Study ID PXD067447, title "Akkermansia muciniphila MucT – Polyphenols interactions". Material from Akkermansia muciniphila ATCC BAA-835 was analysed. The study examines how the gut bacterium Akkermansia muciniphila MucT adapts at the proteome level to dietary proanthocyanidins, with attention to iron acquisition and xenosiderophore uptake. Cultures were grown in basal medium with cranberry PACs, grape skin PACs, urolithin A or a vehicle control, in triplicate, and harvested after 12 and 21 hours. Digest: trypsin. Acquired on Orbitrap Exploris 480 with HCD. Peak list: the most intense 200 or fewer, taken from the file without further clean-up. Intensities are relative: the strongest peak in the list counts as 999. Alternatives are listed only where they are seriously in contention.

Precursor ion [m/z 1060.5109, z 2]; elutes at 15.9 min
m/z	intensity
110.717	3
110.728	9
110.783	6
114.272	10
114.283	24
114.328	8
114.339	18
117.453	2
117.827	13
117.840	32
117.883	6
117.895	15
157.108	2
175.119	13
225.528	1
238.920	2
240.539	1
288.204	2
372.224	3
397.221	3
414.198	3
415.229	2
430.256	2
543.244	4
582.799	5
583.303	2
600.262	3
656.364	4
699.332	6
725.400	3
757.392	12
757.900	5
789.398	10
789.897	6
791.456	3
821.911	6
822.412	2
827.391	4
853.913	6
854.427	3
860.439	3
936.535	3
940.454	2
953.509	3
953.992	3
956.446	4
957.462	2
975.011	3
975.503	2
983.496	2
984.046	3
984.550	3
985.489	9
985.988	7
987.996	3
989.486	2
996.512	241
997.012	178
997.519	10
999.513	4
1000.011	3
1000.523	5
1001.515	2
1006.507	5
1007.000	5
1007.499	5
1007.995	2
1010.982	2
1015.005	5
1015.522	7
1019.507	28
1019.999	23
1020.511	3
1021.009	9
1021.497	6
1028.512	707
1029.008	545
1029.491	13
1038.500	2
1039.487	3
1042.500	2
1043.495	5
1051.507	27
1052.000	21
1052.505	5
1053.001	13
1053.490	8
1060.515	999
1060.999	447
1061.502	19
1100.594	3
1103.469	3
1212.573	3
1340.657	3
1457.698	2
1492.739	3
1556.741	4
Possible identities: {"AAAAEEGVQEM(+15.99)PERVM(+15.99)TIR": 0.60}
Matched peaks: 1060.515 precursor^2+, 1028.512 precursor-64^2+, 1029.008 precursor-64^2+ M+1, 1051.507 precursor-18^2+, 1052.000 precursor-18^2+ M+1, 175.119 y1, 757.392 y13-64^2+, 789.398 y13^2+, 789.897 y13^2+ M+1, 821.911 y14-64^2+, 699.332 b8, 853.913 y14^2+, 1000.523 y8-17, 1052.505 precursor-18^2+ M+2, 582.799 y9^2+, 757.900 y13-64^2+ M+1, 956.446 b10, 827.391 b9, 543.244 b6, 791.456 y6, 1103.469 b11, 1100.594 y9-64, 414.198 b5, 600.262 b7, 372.224 y3-17, 822.412 y14-64^2+ M+1, 583.303 y9^2+ M+1, 157.108 y1-18, 288.204 y2, 989.486 y17^2+